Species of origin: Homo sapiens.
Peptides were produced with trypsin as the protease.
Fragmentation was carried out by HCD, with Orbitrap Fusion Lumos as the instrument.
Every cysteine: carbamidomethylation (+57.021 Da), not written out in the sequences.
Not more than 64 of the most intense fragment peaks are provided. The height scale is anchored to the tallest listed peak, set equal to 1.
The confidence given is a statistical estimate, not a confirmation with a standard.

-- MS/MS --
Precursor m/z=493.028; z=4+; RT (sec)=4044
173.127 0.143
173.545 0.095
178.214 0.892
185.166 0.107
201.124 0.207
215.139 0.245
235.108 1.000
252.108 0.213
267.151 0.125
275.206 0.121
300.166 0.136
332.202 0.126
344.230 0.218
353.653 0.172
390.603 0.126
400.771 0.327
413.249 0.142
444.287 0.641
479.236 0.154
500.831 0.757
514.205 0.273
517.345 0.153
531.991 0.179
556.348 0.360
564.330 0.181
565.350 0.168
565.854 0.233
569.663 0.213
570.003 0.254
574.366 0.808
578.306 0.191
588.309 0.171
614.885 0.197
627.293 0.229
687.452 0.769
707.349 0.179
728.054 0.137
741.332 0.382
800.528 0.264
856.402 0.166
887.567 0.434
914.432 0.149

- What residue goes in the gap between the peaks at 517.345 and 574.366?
  A difference of 57.021 is observed; it matches glycine (G), residue mass 57.021.

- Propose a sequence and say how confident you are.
  - DFNHINVELSLLGK[GG]KK (prob. 0.85)
- DFNHINVELSLLGKK[GG]K (prob. 0.10)
The fragments leave the site open.

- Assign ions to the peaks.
  173.127 -> int. LS-CO, 201.124 -> int. LS, 235.108 -> a2, 252.108 -> int. NH, 275.206 -> y2, 300.166 -> int. GK[GG], 344.230 -> y5 2+, 400.771 -> y6 2+, 413.249 -> int. LGK[GG], 444.287 -> y7 2+, 479.236 -> int. NHIN, 500.831 -> y8 2+, 514.205 -> b4, 517.345 -> y3, 556.348 -> y9-H2O 2+, 565.350 -> y9 2+, 565.854 -> y9 2+ isotope, 569.663 -> y14 3+, 574.366 -> y4, 614.885 -> y10 2+, 627.293 -> b5, 687.452 -> y5, 741.332 -> b6, 800.528 -> y6, 887.567 -> y7